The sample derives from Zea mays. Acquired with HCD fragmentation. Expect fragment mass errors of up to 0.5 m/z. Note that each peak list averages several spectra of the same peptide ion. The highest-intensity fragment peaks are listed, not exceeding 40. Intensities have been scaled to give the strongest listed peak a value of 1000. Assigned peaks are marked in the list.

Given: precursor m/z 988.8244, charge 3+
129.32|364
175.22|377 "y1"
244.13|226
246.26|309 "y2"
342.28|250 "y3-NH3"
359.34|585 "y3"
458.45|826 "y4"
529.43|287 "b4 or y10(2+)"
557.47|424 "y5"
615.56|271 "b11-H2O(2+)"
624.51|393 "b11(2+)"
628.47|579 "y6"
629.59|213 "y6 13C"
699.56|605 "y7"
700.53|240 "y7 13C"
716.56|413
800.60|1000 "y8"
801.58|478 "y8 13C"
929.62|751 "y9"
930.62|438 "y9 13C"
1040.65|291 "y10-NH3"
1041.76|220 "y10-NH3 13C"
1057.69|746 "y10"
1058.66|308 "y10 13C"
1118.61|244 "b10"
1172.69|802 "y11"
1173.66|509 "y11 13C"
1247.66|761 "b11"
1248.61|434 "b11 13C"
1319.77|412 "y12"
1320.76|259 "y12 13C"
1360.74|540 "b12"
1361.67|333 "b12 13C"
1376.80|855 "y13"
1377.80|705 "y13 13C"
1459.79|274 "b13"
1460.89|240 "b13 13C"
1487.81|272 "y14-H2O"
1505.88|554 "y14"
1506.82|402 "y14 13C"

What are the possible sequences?
* KWVDGSTNTEELVEGFDQETAAVVLAR, probability 99%

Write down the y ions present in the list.
y1, y2, y3, y4, y5, y6, y7, y8, y9, y10, y11, y12, y13 and y14.

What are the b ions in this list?
b10, b11, b12 and b13.